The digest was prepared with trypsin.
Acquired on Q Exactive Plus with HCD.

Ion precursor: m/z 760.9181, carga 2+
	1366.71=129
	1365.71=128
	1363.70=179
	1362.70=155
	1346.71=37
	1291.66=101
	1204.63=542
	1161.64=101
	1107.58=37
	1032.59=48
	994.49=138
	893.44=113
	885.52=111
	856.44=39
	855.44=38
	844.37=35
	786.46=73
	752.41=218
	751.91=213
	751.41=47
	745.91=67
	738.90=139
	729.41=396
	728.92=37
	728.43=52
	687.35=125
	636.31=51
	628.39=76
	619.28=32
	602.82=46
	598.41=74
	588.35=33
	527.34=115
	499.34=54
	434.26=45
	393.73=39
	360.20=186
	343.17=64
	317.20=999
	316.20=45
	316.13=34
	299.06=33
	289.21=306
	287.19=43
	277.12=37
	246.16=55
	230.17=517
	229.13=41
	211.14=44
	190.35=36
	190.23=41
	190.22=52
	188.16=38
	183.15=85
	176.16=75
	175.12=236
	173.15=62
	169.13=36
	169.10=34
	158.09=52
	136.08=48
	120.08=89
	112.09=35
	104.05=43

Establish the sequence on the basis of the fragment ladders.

The precursor is at m/z 760.9181, its charge is 2+, and its neutral mass is 1519.822 Da.

From the C-terminus, the y series, with water plus one proton (19.018) as its origin:
y1 175.12: +156.10 = R
y2 246.16: +71.04 = A
y3 360.20: +114.04 = N
y5 636.31: +276.11 = possibly E + F
y(n) 893.44: +257.13 = possibly A + W, or R + T
y(n) 994.49: +101.05 = T
y(n) 1107.58: +113.09 = L/I
y(n) 1204.63: +97.05 = P
Taking the last y ion from MH+ leaves 316.20 = S with the terminal +229.16

b ladder, starting at 1.007 for a proton, read from the N-terminus:
b1 317.20: +316.19 = S with the terminal +229.16
b3 527.34: +210.14 = possibly L/I + P
b4 628.39: +101.05 = T
b6 786.46: +158.07 = possibly A + S, or G + T
b7 885.52: +99.06 = V
b8 1032.59: +147.07 = F
b9 1161.64: +129.05 = E
b11 1346.71: +185.07 = possibly A + N, or G + Q
The whole peptide (MH+ - H2O) lies 156.11 above the last b ion, matching R

That gives [TMT6plex]-SPLT<158.07>VFENAR; these steps do not settle the rest. L is written for L/I.

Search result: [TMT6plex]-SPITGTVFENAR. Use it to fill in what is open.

The gap of 158.07 is GT, calculated 158.069.
The whole peptide comes to 1519.820 Da, against 1519.822 measured.

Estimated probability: 0.99
Ion assignments:
112.09  immonium R-NH3
120.08  immonium F
158.09  y1-NH3
175.12  y1
183.15  int PI-CO
211.14  int PI
229.13  y2-NH3
230.17  cleaved tag
246.16  y2
277.12  int FE
289.21  a1
317.20  b1
343.17  y3-NH3
360.20  y3
499.34  a3
527.34  b3
602.82  y11++
619.28  y5-NH3
628.39  b4
636.31  y5
751.91  precursor-H2O++
752.41  precursor-H2O++ M+1
786.46  b6
885.52  b7
893.44  y8
994.49  y9
1032.59  b8
1107.58  y10
1161.64  b9
1204.63  y11
1346.71  b11